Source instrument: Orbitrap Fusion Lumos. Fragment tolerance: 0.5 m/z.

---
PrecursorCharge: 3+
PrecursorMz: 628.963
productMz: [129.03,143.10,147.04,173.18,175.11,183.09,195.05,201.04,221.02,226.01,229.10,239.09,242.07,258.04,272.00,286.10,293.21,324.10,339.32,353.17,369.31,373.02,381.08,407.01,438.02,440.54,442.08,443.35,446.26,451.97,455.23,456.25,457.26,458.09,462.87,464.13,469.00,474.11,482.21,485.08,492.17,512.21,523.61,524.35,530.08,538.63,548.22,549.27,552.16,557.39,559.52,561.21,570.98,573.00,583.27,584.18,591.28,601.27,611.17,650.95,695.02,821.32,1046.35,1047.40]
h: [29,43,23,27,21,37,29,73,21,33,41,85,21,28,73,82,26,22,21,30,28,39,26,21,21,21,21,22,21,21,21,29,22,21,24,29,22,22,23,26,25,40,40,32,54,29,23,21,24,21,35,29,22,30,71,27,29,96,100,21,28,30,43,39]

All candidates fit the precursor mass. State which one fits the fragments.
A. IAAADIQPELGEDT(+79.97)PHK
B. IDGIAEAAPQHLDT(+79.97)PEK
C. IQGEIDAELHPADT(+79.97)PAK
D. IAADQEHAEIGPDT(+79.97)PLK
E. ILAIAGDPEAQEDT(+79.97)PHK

Chosen: B (IDGIAEAAPQHLDT(+79.97)PEK).

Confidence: 0.99
Peak assignments:
y1-18: 129.03
y1: 147.04
a2: 201.04
b2: 229.10
a3 or y2-18: 258.04
b3: 286.10
y3: 373.02
b4-18: 381.08
y4-98: 456.25
y8^2: 524.35
b11^2: 552.16
y10-98^2: 559.52
y9^2: 573.00
y13-98^2: 695.02
y7-98 or b16-98^2: 821.32